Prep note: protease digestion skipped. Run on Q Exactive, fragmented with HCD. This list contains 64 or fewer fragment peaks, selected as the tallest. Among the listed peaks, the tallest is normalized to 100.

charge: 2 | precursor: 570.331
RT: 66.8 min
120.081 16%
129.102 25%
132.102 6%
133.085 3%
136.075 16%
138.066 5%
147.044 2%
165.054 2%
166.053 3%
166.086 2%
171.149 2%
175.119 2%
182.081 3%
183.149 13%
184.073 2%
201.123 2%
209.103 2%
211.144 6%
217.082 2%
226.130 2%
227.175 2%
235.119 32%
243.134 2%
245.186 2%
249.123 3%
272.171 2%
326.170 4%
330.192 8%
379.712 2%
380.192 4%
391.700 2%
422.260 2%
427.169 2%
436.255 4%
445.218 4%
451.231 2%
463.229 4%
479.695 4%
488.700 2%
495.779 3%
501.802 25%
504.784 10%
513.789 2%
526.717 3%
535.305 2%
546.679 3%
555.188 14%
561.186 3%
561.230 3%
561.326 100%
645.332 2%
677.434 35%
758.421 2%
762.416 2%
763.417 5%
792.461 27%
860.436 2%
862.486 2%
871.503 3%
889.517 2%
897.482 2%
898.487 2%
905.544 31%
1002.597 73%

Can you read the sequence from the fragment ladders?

The precursor sits at m/z 570.331 with charge 2+, so the neutral mass is 1138.647 Da.

y-ion series, C-terminus onward, starting at 19.018 (water plus a proton):
y1 132.102: +113.084 = L/I
y2 245.186: +113.084 = L/I
y? 677.434: +432.248 = an unassigned stretch
y? 792.461: +115.027 = D
y? 905.544: +113.083 = L/I
y? 1002.597: +97.053 = P
End of the y ladder to MH+: 137.06 = H

Beginning at a proton (1.007), read the b ions from the N-terminus:
b2 235.119: +234.112 = maybe A + Y, or F + S, or H + P; order not shown
b4 463.229: +228.110 = maybe D + L/I, or E + V, or M + P; order not shown

Partial sequence: HPLD[gap 432.248]LL. Read L as L or I.

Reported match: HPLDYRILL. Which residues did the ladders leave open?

Gap 432.248 -> YRI (432.249)
The whole peptide comes to 1138.650 Da, against 1138.647 measured.

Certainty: almost certain, 99%
Fragment matches:
- y(1), 132.102
- y(2), 245.186
- y(5), 677.434
- y(6), 792.461
- y(7), 905.544
- y(8), 1002.597
- y(8)^2, 501.802
- b(2), 235.119
- b(4), 463.229
- b(6)^2, 391.700
- b(8)^2, 504.784
- y(2)-H2O, 227.175
- b(3)-H2O, 330.192
- b(4)-H2O, 445.218
- b(8)-H2O^2, 495.779
- prec-H2O^2, 561.326
- internal PL-CO, 183.149
- internal PL, 211.144
- internal PLD, 326.170
- internal PLDYR, 645.332
- internal PLDYRI, 758.421
- imm(Y), 136.075